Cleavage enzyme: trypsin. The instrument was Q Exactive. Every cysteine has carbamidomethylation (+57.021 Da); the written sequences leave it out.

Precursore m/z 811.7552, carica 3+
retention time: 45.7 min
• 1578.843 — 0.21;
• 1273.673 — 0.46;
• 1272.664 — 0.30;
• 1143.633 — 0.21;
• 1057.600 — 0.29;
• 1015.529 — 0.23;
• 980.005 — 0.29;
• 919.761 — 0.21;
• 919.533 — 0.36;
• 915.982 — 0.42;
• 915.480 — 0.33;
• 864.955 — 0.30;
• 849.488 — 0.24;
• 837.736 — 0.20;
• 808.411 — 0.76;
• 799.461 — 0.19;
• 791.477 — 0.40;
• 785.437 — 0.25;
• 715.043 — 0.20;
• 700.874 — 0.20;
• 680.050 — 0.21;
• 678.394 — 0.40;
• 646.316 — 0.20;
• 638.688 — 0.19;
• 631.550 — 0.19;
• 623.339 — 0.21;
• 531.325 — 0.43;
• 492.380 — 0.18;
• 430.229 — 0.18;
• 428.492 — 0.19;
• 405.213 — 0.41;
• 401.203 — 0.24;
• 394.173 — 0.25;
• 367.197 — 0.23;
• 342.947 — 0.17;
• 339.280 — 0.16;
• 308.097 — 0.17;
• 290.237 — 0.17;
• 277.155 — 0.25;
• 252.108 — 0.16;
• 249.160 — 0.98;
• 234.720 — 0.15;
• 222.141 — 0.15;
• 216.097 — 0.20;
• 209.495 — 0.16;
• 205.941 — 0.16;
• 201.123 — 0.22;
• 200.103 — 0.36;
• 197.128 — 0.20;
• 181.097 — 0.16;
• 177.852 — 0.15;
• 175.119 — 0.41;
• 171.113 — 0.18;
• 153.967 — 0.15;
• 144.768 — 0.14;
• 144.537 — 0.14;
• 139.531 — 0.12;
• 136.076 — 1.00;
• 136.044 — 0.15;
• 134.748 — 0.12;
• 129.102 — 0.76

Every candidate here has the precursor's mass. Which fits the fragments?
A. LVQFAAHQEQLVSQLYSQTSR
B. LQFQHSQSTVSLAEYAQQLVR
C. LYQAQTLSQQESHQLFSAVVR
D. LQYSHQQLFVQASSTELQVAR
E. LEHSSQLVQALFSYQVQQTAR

LYQAQTLSQQESHQLFSAVVR, listed as C. b and y ions matched to peaks: 1 for A, 1 for B, 13 for C, 2 for D and 3 for E.

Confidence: secure, 99%
Interpreted peaks: 136.076: immonium Y, 171.113: int AV, 175.119: y1, 200.103: int QA, 201.123: int LS, 216.097: int SQ, 249.160: a2, 277.155: b2, 405.213: b3, 430.229: int QTLS, 531.325: y5, 678.394: y6, 700.874: y12++, 791.477: y7, 808.411: y14++, 864.955: y15++, 915.480: y16++, 915.982: y16++ isotope, 919.533: y8, 1015.529: b9-H2O, 1143.633: y10, 1272.664: y11, 1273.673: y11 isotope